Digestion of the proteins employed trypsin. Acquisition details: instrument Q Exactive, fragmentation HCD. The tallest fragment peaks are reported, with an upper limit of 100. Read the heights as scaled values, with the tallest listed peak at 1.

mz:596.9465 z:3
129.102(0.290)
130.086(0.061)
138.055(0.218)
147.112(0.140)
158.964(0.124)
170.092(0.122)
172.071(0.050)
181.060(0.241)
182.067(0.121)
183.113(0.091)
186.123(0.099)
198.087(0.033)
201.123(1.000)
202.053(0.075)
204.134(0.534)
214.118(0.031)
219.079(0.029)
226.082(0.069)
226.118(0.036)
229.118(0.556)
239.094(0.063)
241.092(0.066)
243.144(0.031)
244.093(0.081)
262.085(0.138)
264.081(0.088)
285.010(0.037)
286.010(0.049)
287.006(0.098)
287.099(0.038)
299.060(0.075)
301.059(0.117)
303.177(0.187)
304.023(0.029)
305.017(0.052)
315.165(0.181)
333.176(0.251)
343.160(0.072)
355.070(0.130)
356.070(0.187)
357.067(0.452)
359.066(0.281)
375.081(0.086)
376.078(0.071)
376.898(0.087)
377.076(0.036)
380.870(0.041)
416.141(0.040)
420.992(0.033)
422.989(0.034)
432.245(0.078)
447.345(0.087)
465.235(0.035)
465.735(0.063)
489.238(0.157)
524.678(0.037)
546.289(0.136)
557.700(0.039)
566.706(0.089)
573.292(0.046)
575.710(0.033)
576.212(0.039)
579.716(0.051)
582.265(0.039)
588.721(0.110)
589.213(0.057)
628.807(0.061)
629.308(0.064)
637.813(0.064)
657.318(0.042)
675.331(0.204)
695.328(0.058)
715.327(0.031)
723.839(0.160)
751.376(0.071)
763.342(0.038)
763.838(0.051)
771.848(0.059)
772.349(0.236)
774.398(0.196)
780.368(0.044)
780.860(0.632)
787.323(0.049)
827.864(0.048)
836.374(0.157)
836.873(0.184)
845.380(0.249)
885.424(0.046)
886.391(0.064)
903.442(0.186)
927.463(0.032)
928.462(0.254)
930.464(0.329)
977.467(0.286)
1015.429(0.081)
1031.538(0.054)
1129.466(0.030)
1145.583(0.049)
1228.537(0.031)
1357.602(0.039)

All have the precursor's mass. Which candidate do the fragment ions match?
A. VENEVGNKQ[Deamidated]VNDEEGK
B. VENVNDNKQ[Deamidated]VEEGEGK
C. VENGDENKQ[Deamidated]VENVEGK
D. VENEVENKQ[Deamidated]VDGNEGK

C: VENGDENKQ[Deamidated]VENVEGK.

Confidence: very high, 99%
Explained peaks: y1-H2O 129.102, y1-NH3 130.086, y1 147.112, int. NG 172.071, y2-H2O 186.123, a2 201.123, y2 204.134, int. NV 214.118, int. EN-H2O 226.082, b2 229.118, int. NK 243.144, int. EN 244.093, int. NGD 287.099, a3 315.165, y3 333.176, b3 343.160, int. ENGD 416.141, y4 432.245, y5 546.289, y10^2 573.292, y11-H2O^2 628.807, y11-H2O^2 M+1 629.308, y11^2 637.813, y6-H2O 657.318, y6 675.331, y12^2 695.328, y13-NH3^2 715.327, y13^2 723.839, y14-H2O^2 771.848, y14-NH3^2 772.349, y7 774.398, y14^2 780.860, y15-H2O^2 836.374, y15-NH3^2 836.873, y15^2 845.380, y8-H2O 885.424, b8 886.391, y8 903.442, b9 1015.429, y9 1031.538, y10 1145.583